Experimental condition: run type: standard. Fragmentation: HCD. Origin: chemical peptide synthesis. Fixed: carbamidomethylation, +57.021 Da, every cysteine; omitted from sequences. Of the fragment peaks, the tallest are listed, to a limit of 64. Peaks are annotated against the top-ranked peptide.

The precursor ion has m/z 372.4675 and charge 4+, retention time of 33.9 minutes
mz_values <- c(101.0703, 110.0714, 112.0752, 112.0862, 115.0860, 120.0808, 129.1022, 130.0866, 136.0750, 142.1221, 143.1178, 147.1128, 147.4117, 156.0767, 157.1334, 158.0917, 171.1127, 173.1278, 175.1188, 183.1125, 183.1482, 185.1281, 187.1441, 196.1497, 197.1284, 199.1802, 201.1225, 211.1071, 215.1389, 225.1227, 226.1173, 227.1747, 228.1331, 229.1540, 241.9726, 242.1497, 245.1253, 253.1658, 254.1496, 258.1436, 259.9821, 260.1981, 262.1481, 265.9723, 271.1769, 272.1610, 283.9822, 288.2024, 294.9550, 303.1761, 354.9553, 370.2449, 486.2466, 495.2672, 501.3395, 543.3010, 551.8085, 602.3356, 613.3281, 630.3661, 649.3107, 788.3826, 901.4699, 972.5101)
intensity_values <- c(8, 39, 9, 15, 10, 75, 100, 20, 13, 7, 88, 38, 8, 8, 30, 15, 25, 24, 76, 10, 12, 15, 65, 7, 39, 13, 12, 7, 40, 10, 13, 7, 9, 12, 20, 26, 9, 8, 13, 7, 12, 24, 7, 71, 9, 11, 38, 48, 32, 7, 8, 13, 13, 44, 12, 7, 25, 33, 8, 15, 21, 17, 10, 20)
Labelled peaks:
175.1188,y1 +R
262.1481,y2 +S
486.2466,y4 +SH
649.3107,y5 +Y
495.2672,y8²⁺ +AIR
551.8085,y9²⁺ +I
602.3356,y10²⁺ +T
171.1127,b2 +LG
158.0917,y1-NH3
245.1253,y2-NH3
788.3826,y6-NH3
901.4699,y7-NH3
972.5101,y8-NH3
543.3010,y9-NH3²⁺
143.1178,a2
254.1496,int(GLT-H2O)
272.1610,int(GLT)
110.0714,Imm-H
112.0862,Imm-R-NH3
136.0750,Imm-Y
Sequences that fit:
  LGLTIAIRYSHSR (confidence 0.99)
PTMs: none
Formula: C66H111N21O18
Calculated monoisotopic mass: 1485.8416 Da
Error: -0.5 ppm
Intensity explained: 34%
Observed mass: 1485.841 Da